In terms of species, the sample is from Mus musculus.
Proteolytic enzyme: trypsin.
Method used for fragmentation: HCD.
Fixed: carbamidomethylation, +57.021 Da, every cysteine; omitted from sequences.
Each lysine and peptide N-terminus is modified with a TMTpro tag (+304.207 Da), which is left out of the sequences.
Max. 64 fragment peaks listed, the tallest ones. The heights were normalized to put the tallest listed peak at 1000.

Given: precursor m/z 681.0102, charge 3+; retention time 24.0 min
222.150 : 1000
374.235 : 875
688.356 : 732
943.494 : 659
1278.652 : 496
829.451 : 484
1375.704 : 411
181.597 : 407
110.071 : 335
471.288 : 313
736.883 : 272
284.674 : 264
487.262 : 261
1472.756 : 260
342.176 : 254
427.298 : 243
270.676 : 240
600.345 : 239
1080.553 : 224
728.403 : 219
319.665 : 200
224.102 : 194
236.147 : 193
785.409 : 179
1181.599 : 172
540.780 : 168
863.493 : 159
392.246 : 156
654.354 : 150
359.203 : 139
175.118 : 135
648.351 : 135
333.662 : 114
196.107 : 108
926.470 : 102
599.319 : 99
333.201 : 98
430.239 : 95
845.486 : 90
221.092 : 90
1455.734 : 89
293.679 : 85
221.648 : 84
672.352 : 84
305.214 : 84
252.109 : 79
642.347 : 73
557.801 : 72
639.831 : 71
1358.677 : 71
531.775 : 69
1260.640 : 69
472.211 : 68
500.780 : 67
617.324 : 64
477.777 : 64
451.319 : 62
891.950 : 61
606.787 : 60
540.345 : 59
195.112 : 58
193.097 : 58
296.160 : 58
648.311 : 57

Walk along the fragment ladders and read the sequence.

Taking the precursor at m/z 681.0102 with its charge of 3+, we get a neutral mass of 2040.009 Da.

y series, C-terminal residue first, counted from water plus a proton (19.018):
y1 175.118: +156.100 = R
y3 359.203: +184.085 = maybe P + S; order not shown
y4 430.239: +71.036 = A
y5 487.262: +57.023 = G
y6 600.345: +113.083 = L/I
y7 728.403: +128.058 = Q
y8 829.451: +101.048 = T
y9 943.494: +114.043 = N
y10 1080.553: +137.059 = H
y11 1181.599: +101.046 = T
y12 1278.652: +97.053 = P
y13 1375.704: +97.052 = P
y14 1472.756: +97.052 = P
Whole peptide (MH+) minus the last y ion: 568.26 = a stretch of undetermined residues

Result: <gap 568.26>PPPTHNTQLGA<gap 184.085>R, incomplete where a mass is shown. Read L as L or I.

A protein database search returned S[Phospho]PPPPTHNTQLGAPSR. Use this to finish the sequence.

568.26 = [TMTpro]-S[Phospho]P (calculated 568.258)
184.085 = PS (calculated 184.085)
The whole peptide comes to 2040.011 Da, against 2040.009 measured.

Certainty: 0.99
Fragment assignments:
688.356: y13++
943.494: y9+
1278.652: y12+
829.451: y8+
1375.704: y13+
110.071: immonium H
471.288: b2-H3PO4+
736.883: y14++
487.262: y5+
1472.756: y14+
342.176: y3-NH3+
600.345: y6+
1080.553: y10+
728.403: y7+
785.409: y15++
1181.599: y11+
540.780: y10++
863.493: b6-H3PO4+
359.203: y3+
175.118: y1+
648.351: prec-H3PO4+++
926.470: y9-NH3+
430.239: y4+
1455.734: y14-NH3+
672.352: b10-H3PO4++
305.214: whole tag
252.109: HN internal
557.801: b8-H3PO4++
639.831: y12++
1358.677: y13-NH3+
531.775: y10-H2O++
1260.640: y12-H2O+
472.211: b1+
500.780: b7-H3PO4++
606.787: b8++
195.112: PP internal
296.160: PPT internal
648.311: b3-H2O+